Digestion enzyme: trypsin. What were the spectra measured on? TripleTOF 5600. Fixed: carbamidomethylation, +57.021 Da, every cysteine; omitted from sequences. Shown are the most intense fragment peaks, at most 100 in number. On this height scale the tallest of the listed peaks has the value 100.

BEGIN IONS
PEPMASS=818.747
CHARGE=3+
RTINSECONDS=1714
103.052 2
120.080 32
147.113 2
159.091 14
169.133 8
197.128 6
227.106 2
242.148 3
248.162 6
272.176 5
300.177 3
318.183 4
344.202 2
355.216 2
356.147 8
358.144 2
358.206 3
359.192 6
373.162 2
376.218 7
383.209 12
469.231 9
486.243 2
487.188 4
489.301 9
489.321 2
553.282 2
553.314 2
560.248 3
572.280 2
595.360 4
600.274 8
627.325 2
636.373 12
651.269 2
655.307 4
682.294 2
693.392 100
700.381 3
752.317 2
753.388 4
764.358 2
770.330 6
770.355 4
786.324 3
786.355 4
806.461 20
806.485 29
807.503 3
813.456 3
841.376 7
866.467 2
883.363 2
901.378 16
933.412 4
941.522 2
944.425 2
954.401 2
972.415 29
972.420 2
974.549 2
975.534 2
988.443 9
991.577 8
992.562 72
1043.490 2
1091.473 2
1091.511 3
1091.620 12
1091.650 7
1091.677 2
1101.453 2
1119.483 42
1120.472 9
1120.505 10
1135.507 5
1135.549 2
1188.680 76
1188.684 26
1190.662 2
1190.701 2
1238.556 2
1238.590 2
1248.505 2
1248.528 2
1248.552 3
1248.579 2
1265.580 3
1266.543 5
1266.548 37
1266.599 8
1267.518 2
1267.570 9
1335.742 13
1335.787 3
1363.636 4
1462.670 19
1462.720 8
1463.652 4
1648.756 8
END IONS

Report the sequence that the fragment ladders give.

Precursor m/z = 818.747, charge = 3+, neutral mass = 2453.219 Da.

y-ion ladder, read starting at the C-terminus, from H2O plus a proton (19.018):
y1 147.113: +128.095 = K
y2 248.162: +101.049 = T
y3 376.218: +128.056 = Q
y4 489.301: +113.083 = L/I
y5 636.373: +147.072 = F
y6 693.392: +57.019 = G
y7 806.485: +113.093 = L/I
y8 992.562: +186.077 = W
y9 1091.620: +99.058 = V
y10 1188.680: +97.060 = P
y11 1335.742: +147.062 = F
What is left from the last y ion to MH+: 1118.48 = an open gap

Here is the b series, read from the N-terminus and starting from a proton (1.007):
b? 358.144: +357.137 = an open gap
b? 487.188: +129.044 = E
b? 600.274: +113.086 = L/I
b? 786.355: +186.081 = W
b? 901.378: +115.023 = D
b? 972.415: +71.037 = A
b? 1119.483: +147.068 = F
b? 1266.548: +147.065 = F
b? 1462.670: +196.122 = maybe P + V; order not shown
b? 1648.756: +186.086 = W

Together the steps give [357.137 Da]ELWDAFFPVWLGFLQTK, with each open stretch written as its mass. L stands for leucine or isoleucine, which have the same mass.

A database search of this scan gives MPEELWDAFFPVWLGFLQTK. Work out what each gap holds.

357.137: MPE, 357.136 by calculation
Total: 2453.213 Da calculated, 2453.219 Da from the precursor.

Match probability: 0.98
What each peak is: 693.392 = y6 | 1188.680 = y10 | 992.562 = y8 | 1119.483 = b9 | 1266.548 = b10 | 120.080 = imm(F) | 972.415 = b8 | 806.485 = y7 | 1462.670 = b12 | 901.378 = b7 | 159.091 = imm(W) | 1335.742 = y11 | 383.209 = int. PVW | 1091.620 = y9 | 636.373 = y5 | 489.301 = y4 | 469.231 = int. PEEL | 1648.756 = b13 | 169.133 = int. PV-CO | 356.147 = int. PEE | 600.274 = b5 | 376.218 = y3 | 359.192 = y3-NH3 | 197.128 = int. PV | 248.162 = y2 | 786.355 = b6 | 318.183 = int. LGF | 655.307 = int. PEELW | 487.188 = b4 | 358.206 = y3-H2O | 700.381 = int. PVWLGF | 242.148 = int. LQ | 944.425 = a8 | 883.363 = b7-H2O | 1248.528 = b10-H2O | 553.314 = int. PVWLG | 974.549 = y8-H2O | 1101.453 = b9-H2O | 975.534 = y8-NH3 | 358.144 = b3 | 954.401 = b8-H2O | 1238.556 = a10 | 147.113 = y1 | 572.280 = a5